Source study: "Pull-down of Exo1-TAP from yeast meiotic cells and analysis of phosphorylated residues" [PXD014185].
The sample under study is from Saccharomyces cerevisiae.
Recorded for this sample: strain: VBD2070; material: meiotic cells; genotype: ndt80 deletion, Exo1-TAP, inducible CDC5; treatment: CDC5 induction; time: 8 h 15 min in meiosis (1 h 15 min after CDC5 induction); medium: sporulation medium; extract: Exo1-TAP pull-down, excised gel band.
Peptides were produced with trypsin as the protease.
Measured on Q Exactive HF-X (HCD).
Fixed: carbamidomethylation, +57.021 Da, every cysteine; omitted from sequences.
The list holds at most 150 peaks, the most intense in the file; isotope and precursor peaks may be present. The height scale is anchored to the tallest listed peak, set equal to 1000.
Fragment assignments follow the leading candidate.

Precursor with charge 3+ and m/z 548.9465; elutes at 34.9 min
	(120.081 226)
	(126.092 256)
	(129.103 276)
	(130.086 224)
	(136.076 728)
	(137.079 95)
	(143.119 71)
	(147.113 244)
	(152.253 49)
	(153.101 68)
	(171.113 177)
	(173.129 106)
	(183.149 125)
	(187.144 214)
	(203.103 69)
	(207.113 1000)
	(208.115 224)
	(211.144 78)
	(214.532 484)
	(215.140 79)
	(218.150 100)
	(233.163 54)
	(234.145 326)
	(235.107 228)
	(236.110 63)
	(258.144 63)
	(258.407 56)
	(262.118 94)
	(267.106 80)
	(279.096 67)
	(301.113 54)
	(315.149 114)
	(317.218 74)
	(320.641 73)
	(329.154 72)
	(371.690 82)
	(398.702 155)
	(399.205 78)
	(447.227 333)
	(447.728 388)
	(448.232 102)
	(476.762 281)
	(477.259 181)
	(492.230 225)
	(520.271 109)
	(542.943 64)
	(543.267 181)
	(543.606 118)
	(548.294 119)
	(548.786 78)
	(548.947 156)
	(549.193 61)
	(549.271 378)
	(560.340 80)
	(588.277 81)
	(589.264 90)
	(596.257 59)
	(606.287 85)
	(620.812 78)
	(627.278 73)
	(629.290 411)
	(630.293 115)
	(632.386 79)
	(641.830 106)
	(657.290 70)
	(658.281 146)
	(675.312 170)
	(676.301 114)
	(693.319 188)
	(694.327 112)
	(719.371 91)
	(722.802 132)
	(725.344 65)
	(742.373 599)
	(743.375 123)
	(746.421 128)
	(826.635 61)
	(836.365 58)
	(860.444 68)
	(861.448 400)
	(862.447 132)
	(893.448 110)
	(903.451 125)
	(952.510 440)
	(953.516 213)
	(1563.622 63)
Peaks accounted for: 147.113 = y1 +K, 234.145 = y2 +S, 492.230 = y4 +EE, 629.290 = y5 +H, 315.149 = y5^2+, 742.373 = y6 +L, 371.690 = y6^2+, 952.510 = y8 +PI, 476.762 = y8^2+, 520.271 = y9^2+ +S, 620.812 = y11^2+ +NS, 171.113 = b1 +[Acetyl]-K, 258.144 = b2 +S, 606.287 = b5 +FNS, 693.319 = b6 +S, 903.451 = b8 +PI, 641.830 = b11^2+ +LHE, 129.103 = y1-H2O, 130.086 = y1-NH3, 725.344 = y6-NH3, 588.277 = b5-H2O, 589.264 = b5-NH3, 675.312 = b6-H2O, 676.301 = b6-NH3, 143.119 = a1, 542.943 = parent-H2O^3+, 543.267 = parent-NH3^3+, 548.947 = parent^3+, 183.149 = PI-CO internal, 207.113 = SF-CO internal, 211.144 = PI internal, 235.107 = SF internal, 262.118 = FN internal, 267.106 = HE internal, 719.371 = PILHEE internal, 120.081 = imm(F), 208.115 = SF-CO internal isotope, 236.110 = SF internal isotope, 477.259 = y8^2+ isotope, 543.606 = parent-NH3^3+ isotope, 630.293 = y5 isotope, 694.327 = b6 isotope, 743.375 = y6 isotope, 953.516 = y8 isotope
Match: [Acetyl]-KSFNSSPILHEESK
Confidence: fairly confident, 90%
Chemical formula: C72H113N19O25 | Precursor mass error: +1.3 ppm | Explained intensity: 58% | Bonds covered: 11 of 13 | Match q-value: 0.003 | Source protein: Exodeoxyribonuclease 1 (EXO1, P39875) | Location: 659-672 | Neutral mass: 1643.818 Da